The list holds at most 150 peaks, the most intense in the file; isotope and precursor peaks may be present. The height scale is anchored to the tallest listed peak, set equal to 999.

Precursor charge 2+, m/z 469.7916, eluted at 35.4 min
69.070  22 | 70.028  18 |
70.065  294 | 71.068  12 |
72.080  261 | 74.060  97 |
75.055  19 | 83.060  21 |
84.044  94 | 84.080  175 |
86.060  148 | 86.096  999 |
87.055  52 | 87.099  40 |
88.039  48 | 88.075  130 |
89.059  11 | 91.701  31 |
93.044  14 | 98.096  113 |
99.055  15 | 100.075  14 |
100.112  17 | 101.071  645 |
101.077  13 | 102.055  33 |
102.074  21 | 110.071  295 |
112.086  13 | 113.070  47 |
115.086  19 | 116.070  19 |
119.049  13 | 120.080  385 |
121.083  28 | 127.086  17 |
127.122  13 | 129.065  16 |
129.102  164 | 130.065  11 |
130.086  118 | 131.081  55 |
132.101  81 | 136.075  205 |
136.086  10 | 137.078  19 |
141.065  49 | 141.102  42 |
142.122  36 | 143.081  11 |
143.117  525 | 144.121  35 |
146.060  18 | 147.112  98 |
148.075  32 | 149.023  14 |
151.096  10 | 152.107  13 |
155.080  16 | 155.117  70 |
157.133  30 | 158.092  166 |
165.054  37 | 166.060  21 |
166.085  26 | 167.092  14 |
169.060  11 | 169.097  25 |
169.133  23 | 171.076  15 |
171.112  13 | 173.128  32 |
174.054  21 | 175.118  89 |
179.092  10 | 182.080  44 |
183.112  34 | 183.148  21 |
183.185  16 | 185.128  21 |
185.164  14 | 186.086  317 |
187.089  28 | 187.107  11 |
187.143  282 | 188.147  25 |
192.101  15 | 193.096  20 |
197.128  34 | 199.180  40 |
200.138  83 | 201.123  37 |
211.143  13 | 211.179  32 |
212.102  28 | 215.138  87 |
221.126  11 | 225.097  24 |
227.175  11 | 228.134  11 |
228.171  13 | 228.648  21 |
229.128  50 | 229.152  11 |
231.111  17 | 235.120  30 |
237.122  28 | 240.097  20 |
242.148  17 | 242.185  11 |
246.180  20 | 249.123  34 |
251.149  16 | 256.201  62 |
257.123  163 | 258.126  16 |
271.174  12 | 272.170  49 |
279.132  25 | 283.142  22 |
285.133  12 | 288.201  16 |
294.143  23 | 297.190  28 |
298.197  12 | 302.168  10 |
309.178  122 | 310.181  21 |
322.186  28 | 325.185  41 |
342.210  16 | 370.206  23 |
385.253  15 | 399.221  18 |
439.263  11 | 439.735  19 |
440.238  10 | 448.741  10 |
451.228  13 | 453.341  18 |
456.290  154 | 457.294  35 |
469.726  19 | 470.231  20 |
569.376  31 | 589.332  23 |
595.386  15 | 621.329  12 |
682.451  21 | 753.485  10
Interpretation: [+57.0215]-AGALLPAIR [0.70]
Measured neutral mass: 937.569 Da
Fragment annotation:
imm(L/I) 86.096
a1 101.071
b2 186.086
imm(P) 70.065
a2 158.092
b3 257.123
y4 456.290
y1 175.118
a3 229.128
imm(L/I)+i 87.099
y4+i 457.294
y5 569.376
b2+i 187.089
b4 370.206
y4²⁺ 228.648
y6 682.451
a1+i 102.074
GAL internal 242.148
b3+i 258.126
y3-NH3 342.210
b1 129.065
y2 288.201
imm(R-NH3) 112.086
imm(P)+i 71.068
y2-NH3 271.174
y4-NH3 439.263
y4²⁺+i 229.152
y7 753.485

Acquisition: Experimental condition: genotype: wild type. The enzyme used for digestion was trypsin. Fragmentation | HCD.